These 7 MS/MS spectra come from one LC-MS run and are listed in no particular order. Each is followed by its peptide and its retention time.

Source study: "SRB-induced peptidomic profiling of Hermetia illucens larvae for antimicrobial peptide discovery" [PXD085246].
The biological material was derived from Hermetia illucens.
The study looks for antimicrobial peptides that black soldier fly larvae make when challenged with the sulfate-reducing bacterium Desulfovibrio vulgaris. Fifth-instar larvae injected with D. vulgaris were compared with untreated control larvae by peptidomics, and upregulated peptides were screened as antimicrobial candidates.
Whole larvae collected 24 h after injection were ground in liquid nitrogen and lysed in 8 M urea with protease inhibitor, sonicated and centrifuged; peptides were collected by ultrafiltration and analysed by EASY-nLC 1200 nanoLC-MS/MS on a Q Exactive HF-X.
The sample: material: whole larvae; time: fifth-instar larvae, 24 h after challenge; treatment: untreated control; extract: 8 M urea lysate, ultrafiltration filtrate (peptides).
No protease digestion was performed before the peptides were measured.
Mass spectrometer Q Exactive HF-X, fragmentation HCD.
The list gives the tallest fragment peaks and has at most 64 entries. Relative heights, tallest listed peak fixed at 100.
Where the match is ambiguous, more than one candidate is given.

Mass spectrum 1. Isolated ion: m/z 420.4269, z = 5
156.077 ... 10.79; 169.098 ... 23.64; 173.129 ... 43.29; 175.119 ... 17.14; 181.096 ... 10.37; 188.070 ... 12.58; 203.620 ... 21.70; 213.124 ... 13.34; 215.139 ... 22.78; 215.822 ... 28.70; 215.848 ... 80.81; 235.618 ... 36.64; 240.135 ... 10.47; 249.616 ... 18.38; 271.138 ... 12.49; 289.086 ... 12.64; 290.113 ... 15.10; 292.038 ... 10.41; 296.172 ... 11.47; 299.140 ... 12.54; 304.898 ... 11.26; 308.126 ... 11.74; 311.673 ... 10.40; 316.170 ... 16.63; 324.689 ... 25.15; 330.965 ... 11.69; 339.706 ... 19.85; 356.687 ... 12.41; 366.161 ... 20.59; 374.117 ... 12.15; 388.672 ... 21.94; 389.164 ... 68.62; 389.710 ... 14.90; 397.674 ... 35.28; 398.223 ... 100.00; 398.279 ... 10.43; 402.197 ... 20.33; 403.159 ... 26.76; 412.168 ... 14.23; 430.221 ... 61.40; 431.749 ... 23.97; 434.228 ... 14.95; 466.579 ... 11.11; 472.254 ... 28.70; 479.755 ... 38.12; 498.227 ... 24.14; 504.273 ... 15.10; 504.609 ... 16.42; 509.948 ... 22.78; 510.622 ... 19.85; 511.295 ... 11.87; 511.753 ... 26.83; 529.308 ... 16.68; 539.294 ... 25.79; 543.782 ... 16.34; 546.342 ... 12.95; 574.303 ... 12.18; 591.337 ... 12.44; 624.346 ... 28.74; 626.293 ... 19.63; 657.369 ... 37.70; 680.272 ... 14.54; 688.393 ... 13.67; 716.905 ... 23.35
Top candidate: GRM(+15.99)HAPGKGISQSALPYRR, probability 98%
Peaks accounted for:
175.12 → y1
249.62 → b4++
296.17 → y4++
431.75 → y7++
434.23 → b4-CH4SO
498.23 → b4
510.62 → y14+++
539.29 → y9++
591.34 → y4
624.35 → y11++
688.39 → y12++
716.91 → y13++
Retention time: 13.3 min

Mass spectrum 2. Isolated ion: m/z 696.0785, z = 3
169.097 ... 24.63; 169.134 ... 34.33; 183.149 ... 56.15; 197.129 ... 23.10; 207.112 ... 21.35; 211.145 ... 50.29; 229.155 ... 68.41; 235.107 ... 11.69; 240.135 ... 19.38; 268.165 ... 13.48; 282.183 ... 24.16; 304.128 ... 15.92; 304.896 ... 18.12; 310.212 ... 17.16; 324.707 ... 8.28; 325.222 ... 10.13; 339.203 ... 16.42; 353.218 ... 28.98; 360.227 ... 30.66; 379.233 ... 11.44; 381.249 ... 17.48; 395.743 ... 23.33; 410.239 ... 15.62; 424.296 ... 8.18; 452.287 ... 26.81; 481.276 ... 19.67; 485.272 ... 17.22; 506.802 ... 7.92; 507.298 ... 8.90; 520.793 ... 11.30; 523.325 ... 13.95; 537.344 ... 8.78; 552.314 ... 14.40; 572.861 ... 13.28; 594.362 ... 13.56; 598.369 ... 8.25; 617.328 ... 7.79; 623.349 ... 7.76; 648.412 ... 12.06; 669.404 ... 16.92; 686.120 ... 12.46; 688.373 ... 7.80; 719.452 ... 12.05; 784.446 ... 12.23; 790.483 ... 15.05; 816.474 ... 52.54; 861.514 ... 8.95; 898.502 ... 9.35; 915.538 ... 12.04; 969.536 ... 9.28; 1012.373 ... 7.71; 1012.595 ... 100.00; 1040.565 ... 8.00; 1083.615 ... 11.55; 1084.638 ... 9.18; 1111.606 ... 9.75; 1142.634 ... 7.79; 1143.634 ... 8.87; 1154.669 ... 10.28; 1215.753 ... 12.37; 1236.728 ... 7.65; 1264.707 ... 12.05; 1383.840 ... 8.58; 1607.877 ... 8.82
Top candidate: AAPLVAAPVAAAAPVFAARAAPI, probability 99%
Peaks accounted for:
211.15 → y2-H2O
229.16 → y2
240.14 → b3
268.17 → internal-APV
282.18 → y3-H2O
310.21 → internal-PLV
325.22 → a4
339.20 → internal-VAAP
353.22 → b4
381.25 → internal-APLV
410.24 → internal-PVAAA
424.30 → a5
452.29 → b5
481.28 → internal-PVAAAA
506.80 → y10++
523.33 → b6
594.36 → b7
598.37 → y6
669.40 → y7
790.48 → b9
816.47 → y8
861.51 → b10
915.54 → y9
1012.60 → y10
1154.67 → y12
Retention time: 74.1 min

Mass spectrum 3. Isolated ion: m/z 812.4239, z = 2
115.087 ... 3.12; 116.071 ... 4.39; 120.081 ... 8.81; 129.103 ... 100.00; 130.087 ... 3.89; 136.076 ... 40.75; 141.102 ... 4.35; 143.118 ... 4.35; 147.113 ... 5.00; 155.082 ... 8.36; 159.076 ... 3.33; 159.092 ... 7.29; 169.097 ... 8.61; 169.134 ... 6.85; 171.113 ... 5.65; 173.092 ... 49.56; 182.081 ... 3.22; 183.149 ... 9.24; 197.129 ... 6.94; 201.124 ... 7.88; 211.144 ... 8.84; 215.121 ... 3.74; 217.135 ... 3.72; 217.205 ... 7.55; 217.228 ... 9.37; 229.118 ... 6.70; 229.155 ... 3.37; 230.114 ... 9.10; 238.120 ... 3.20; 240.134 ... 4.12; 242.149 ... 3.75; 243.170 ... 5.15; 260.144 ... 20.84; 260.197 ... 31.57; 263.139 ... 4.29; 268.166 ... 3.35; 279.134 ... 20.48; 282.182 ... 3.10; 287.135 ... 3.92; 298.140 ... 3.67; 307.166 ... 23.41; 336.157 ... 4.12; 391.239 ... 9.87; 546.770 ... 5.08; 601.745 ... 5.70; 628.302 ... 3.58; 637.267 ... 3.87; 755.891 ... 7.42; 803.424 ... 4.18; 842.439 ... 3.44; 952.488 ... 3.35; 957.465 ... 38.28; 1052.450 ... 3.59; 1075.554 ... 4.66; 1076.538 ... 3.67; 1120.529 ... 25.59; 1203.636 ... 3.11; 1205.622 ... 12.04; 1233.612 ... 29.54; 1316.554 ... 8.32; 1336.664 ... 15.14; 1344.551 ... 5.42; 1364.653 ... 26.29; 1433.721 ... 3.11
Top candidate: DLAGRDLTDYLMKI, probability 99%
Peaks accounted for:
136.08 → immonium Y
201.12 → a2
229.12 → b2
242.15 → internal-LAG
243.17 → y2-NH3
260.20 → y2
391.24 → y3
628.30 → b6
803.42 → precursor-H2O++
842.44 → b8
957.47 → b9
1120.53 → b10
1205.62 → a11
1233.61 → b11
1336.66 → a12
1364.65 → b12
Retention time: 71.1 min

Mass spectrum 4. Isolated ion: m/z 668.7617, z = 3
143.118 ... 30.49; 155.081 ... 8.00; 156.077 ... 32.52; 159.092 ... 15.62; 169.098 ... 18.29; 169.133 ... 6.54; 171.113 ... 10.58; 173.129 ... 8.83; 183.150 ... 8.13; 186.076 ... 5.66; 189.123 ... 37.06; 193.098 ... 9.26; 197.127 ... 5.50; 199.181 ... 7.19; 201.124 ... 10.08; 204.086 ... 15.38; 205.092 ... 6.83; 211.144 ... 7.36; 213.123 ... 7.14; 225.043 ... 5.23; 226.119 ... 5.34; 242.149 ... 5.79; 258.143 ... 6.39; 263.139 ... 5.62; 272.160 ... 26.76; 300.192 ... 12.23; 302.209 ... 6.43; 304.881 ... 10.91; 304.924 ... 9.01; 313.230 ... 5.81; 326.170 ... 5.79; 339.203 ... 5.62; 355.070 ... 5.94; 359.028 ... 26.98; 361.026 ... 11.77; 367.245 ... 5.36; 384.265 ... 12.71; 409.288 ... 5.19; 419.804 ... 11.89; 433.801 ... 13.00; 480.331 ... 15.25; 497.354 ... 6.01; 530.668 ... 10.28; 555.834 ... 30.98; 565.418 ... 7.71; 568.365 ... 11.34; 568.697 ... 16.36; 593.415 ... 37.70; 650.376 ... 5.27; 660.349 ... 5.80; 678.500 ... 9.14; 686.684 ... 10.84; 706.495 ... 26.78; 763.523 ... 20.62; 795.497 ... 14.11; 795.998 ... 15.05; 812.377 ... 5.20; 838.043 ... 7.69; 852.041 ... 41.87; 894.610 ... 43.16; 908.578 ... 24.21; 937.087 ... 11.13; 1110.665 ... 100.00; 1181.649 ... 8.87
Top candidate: LRKVKAAVEDPRIILLGL, probability 99%
Peaks accounted for:
171.11 → y2-H2O
189.12 → y2
242.15 → internal-AAV
302.21 → y3
313.23 → b5++
367.25 → internal-PRI
384.27 → b7++
433.80 → b8++
480.33 → b4-NH3
497.35 → b4
555.83 → b10++
593.42 → internal-PRIIL
706.50 → internal-PRIILL
795.50 → b14++
796.00 → b14++ M+1
852.04 → b15++
894.61 → y8
908.58 → b16++
937.09 → b17++
1110.67 → b10
Retention time: 61.8 min

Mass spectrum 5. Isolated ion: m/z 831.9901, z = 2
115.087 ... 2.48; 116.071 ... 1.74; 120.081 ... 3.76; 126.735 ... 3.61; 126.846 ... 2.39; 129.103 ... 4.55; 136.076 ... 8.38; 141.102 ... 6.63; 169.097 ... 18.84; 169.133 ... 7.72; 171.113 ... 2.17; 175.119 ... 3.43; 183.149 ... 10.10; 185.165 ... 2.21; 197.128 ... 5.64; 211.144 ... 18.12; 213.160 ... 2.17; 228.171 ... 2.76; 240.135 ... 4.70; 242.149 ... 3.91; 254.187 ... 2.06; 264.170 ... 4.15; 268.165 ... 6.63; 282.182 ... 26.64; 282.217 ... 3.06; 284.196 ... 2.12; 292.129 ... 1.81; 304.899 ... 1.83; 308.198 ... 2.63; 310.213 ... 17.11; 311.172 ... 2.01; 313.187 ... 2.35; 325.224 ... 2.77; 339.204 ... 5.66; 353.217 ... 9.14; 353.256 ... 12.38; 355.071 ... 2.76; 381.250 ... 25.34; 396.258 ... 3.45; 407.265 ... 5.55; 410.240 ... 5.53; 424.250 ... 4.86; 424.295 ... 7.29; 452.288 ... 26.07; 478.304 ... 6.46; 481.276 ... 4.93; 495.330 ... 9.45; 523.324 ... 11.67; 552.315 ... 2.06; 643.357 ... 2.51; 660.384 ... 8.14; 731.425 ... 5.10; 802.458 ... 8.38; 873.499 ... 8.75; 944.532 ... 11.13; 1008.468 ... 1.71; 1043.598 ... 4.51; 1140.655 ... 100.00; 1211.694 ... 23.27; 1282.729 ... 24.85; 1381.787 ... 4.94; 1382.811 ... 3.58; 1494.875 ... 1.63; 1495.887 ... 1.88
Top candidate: APLVAAPVAAAAPVFAAR, probability 99%
Peaks accounted for:
120.08 → immonium F
141.10 → a2
169.10 → b2
169.13 → internal-PV-CO
171.11 → internal-VA
175.12 → y1
183.15 → internal-PL-CO
185.17 → internal-LV-CO
197.13 → internal-PV
211.14 → internal-PL
213.16 → internal-LV
240.14 → internal-AAP
242.15 → internal-VAA
254.19 → a3
264.17 → b3-H2O
268.17 → internal-APV
282.18 → b3
284.20 → internal-LVA
310.21 → internal-PLV
311.17 → internal-AAAP
313.19 → internal-VAAA
339.20 → internal-VAAP
353.26 → a4
381.25 → b4
410.24 → internal-PVAAA
424.30 → a5
452.29 → b5
481.28 → internal-PVAAAA
495.33 → a6
523.32 → b6
643.36 → y6-NH3
660.38 → y6
731.43 → y7
802.46 → y8
873.50 → y9
944.53 → y10
1043.60 → y11
1140.66 → y12
1211.69 → y13
1282.73 → y14
1381.79 → y15
1494.88 → y16
1495.89 → y16 M+1
Retention time: 68.7 min

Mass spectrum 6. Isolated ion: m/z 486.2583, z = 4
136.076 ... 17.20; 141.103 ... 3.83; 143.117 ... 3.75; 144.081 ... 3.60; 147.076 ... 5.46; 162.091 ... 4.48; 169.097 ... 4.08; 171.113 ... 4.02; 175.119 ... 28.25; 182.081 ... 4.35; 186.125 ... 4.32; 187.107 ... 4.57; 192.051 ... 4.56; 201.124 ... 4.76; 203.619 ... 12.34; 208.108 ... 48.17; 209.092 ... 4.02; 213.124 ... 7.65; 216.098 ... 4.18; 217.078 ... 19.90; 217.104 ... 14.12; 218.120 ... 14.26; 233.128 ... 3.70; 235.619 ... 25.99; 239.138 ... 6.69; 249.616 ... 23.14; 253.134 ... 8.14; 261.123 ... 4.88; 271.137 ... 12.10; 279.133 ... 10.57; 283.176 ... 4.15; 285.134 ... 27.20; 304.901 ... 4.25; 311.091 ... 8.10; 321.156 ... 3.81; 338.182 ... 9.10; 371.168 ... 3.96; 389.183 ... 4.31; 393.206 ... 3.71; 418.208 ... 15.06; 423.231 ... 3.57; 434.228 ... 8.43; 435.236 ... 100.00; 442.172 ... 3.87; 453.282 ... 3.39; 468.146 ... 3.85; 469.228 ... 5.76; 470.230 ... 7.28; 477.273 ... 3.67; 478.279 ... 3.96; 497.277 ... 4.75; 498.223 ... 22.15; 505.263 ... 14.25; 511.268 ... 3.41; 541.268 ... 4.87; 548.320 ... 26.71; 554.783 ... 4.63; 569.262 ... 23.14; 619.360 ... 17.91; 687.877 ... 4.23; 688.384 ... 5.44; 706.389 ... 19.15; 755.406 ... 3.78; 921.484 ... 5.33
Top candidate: GRM(+15.99)HAPGKGISQSALPYR, probability 98%
Peaks accounted for:
136.08 → immonium Y
141.10 → internal-AP-CO
143.12 → internal-GI-CO
169.10 → internal-AP
171.11 → internal-GI
175.12 → y1
186.13 → internal-GK
201.12 → internal-IS
216.10 → internal-SQ
218.12 → y3++
233.13 → internal-PY-CO
249.62 → b4++
261.12 → internal-PY
283.18 → internal-PGK
285.13 → b5++
321.16 → y2-NH3
338.18 → y2
418.21 → y3-NH3
434.23 → b4-CH4SO
435.24 → y3
453.28 → internal-PGKGI
470.23 → a4
498.22 → b4
505.26 → b5-CH4SO
511.27 → b10++
541.27 → a5
548.32 → y4
554.78 → b11++
569.26 → b5
619.36 → y5
688.38 → y6-H2O
706.39 → y6
921.48 → y8
Retention time: 17.0 min

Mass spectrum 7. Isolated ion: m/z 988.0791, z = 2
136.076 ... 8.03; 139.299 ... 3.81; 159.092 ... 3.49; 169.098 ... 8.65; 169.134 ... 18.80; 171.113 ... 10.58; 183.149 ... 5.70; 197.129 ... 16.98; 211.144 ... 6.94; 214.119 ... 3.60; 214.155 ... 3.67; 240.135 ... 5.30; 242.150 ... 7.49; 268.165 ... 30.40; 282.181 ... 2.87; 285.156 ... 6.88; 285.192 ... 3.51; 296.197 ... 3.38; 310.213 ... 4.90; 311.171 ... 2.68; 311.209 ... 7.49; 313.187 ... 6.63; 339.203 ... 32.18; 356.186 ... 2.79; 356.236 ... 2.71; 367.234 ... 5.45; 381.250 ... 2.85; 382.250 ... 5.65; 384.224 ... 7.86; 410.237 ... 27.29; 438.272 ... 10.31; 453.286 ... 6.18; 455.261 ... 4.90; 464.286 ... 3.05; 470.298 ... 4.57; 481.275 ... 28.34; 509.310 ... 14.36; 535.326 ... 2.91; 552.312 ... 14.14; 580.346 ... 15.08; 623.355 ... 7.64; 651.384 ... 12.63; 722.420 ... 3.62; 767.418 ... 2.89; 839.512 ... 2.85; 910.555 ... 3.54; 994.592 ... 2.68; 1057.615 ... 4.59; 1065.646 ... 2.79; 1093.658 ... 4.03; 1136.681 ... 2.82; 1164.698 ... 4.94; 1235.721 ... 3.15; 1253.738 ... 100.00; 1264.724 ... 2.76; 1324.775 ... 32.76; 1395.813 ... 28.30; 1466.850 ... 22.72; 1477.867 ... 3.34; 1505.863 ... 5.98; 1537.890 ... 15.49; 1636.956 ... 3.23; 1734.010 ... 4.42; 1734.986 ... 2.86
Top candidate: VAAPVAAAAPVFAARAAPIVAA, probability 99%
Peaks accounted for:
169.10 → internal-AP
169.13 → internal-PV-CO
171.11 → b2
183.15 → internal-PI-CO
197.13 → internal-PV
211.14 → internal-PI
214.12 → internal-AAA
214.16 → a3
240.14 → internal-AAP
242.15 → b3
268.17 → internal-APV
282.18 → internal-API
285.16 → internal-AAAA
310.21 → internal-PIV
311.17 → internal-AAAP
311.21 → a4
313.19 → internal-VAAA
339.20 → b4
381.25 → internal-APIV
410.24 → internal-PVAAA
438.27 → b5
470.30 → y5
481.28 → internal-PVAAAA
509.31 → b6
580.35 → b7
651.38 → b8
722.42 → b9
839.51 → y9
910.56 → y10
1057.62 → y11
1253.74 → y13
1324.78 → y14
1395.81 → y15
1466.85 → y16
1477.87 → a17
1505.86 → b17
1537.89 → y17
1636.96 → y18
1734.01 → y19
Retention time: 70.1 min